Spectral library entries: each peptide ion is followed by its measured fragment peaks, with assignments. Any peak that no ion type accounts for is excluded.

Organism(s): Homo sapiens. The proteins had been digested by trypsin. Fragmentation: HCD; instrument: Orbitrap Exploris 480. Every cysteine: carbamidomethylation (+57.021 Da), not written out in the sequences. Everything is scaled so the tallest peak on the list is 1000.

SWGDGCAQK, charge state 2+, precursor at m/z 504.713
129.103 ... 75 y1-H2O+
159.092 ... 120 immonium W
246.124 ... 900 a2+
257.161 ... 92 y2-H2O+
258.146 ... 115 y2-NH3+
274.119 ... 194 b2+
275.171 ... 96 y2+
346.210 ... 71 y3+
563.261 ... 206 y5+
678.289 ... 115 y6+
735.307 ... 1000 y7+
Certainty: 0.99

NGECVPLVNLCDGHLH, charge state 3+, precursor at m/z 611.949
133.043 ... 442 immonium C(cam)
144.077 ... 277 a2+
156.077 ... 853 y1+
172.072 ... 669 b2+
269.160 ... 307 y2+
284.086 ... 248 b3-NH3+
301.114 ... 620 b3+
310.213 ... 233 int(VPL)
347.100 ... 235 int(GEC)
424.256 ... 261 int(PLVN)
461.145 ... 256 b4+
463.242 ... 348 y4+
470.145 ... 191 int(CDGH)
560.212 ... 339 b5+
578.269 ... 405 y5+
629.310 ... 244 y11-NH3++
637.820 ... 718 y11++
657.263 ... 215 b6+
738.298 ... 819 y6+
770.347 ... 396 b7+
851.384 ... 473 y7+
965.426 ... 1000 y8+
1064.493 ... 630 y9+
1274.633 ... 594 y11+
Certainty: 0.99

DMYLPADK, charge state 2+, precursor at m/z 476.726
129.102 ... 202 y1-H2O+
130.086 ... 264 y1-NH3+
136.076 ... 578 immonium Y
141.102 ... 37 int(PA-CO)
147.113 ... 433 y1+
169.098 ... 60 int(PA)
219.080 ... 722 a2+
229.064 ... 44 b2-H2O+
244.131 ... 34 y2-H2O+
247.074 ... 225 b2+
249.160 ... 115 int(YL-CO)
262.141 ... 215 y2+
277.155 ... 44 int(YL)
284.124 ... 218 int(PAD)
333.176 ... 92 y3+
410.138 ... 47 b3+
412.221 ... 66 y4-H2O+
430.230 ... 1000 y4+
543.315 ... 195 y5+
706.376 ... 225 y6+
Certainty: 0.99

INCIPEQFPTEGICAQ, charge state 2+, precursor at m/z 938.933
130.050 ... 225 y1-NH3+
133.043 ... 281 immonium C(cam)
147.076 ... 472 y1+
204.081 ... 129 int(CA-CO)
218.113 ... 322 y2+
227.102 ... 104 int(PE)
228.134 ... 201 b2+
232.075 ... 250 int(CA)
331.141 ... 77 int(GIC)
355.160 ... 350 int(PEQ)
378.143 ... 447 y3+
385.172 ... 127 int(PTEG)
388.165 ... 1000 b3+
402.183 ... 67 int(GICA)
474.232 ... 115 int(QFPT)
498.257 ... 176 int(PTEGI)
501.252 ... 160 b4+
502.232 ... 271 int(PEQF)
858.373 ... 93 y8-NH3+
875.395 ... 677 y8+
1002.485 ... 144 b8+
1022.469 ... 169 y9+
1376.609 ... 274 y12+
1386.621 ... 83 b12+
Certainty: 0.99

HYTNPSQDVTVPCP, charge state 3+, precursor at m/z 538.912
133.044 ... 129 immonium C(cam)
136.076 ... 1000 immonium Y
258.091 ... 750 y2-H2O+
276.102 ... 138 y2+
298.141 ... 165 b5-H2O++
299.139 ... 89 int(NPS)
301.131 ... 225 b2+
341.654 ... 130 b6-H2O++
373.155 ... 341 y3+
472.204 ... 105 b8++
516.220 ... 477 b4+
572.267 ... 111 b10++
682.288 ... 86 b6-H2O+
700.308 ... 120 b6+
828.363 ... 136 b7+
943.397 ... 164 b8+
1125.498 ... 186 b10-H2O+
Certainty: 0.99